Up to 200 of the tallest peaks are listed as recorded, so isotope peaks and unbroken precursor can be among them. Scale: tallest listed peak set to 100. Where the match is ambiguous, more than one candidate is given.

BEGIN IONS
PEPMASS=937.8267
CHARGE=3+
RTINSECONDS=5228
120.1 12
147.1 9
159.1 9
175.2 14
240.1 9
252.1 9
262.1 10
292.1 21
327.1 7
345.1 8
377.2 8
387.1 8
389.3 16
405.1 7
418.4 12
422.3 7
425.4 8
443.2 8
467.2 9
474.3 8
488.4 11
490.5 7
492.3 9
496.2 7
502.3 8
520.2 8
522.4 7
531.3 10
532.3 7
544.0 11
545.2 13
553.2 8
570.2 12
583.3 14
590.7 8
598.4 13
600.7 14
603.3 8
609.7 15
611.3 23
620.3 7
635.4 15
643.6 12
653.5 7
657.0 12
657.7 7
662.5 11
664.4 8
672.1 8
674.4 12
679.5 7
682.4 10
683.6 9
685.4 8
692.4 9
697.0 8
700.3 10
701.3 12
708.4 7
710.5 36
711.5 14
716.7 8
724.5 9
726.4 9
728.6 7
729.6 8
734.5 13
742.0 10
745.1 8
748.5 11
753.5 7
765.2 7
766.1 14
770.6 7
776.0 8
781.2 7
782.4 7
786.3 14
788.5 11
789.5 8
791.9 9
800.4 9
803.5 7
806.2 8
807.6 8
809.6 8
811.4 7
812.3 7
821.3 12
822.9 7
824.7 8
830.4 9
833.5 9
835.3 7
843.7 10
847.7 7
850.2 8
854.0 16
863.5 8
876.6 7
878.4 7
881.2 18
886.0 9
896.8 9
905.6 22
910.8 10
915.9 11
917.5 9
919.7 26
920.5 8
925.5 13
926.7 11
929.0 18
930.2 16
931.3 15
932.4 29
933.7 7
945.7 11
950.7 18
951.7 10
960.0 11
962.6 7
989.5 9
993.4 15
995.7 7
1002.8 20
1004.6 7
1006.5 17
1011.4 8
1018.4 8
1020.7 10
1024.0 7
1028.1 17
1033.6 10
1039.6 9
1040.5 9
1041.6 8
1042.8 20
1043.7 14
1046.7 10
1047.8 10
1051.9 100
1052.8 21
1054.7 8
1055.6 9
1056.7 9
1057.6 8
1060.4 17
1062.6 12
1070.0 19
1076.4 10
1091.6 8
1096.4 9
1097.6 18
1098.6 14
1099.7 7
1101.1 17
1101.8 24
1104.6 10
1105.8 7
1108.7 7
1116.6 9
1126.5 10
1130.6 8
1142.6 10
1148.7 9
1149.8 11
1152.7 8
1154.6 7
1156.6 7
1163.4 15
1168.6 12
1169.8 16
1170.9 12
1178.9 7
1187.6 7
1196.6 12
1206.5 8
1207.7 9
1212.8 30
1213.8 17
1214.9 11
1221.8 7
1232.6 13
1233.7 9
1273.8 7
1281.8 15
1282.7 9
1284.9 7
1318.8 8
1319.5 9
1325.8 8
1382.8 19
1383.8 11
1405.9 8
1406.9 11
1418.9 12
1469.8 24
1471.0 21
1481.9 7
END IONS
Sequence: GSVTEHVPSPLILSILENHNGDDIVR 0.99
Calculated monoisotopic mass: 2810.4563 Da
Precursor error: +0.7 ppm
Bonds covered: 16 of 25
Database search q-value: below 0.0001
From protein: Uncharacterized protein (TGME49_243200, A0A125YT41)
Protein positions: 326-351
Organism: Toxoplasma gondii
What each peak is:
m/z 1051.9: y19^2
m/z 710.5: b7
m/z 611.3: b6
m/z 1101.1: y20^2
m/z 1169.8: y21^2
m/z 1281.8: y11
m/z 711.5: b7 M+1
m/z 766.1: b15^2
m/z 175.2: y1
m/z 925.5: y8
m/z 1168.6: y10
m/z 674.4: y6
m/z 788.5: y7
m/z 1104.6: b11
m/z 1039.6: y9
m/z 1282.7: y11 M+1
m/z 345.1: b4
m/z 502.3: y4
m/z 474.3: b5
m/z 387.1: y3
m/z 496.2: b10^2
m/z 327.1: b4-H2O
m/z 1284.9: y23^2

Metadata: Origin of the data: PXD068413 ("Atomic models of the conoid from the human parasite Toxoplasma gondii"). Taxon: Toxoplasma gondii. Digestion protease: trypsin. Tandem mass spectra were obtained on Orbitrap Eclipse. Fragment masses are of low resolution, good to about 0.5 m/z.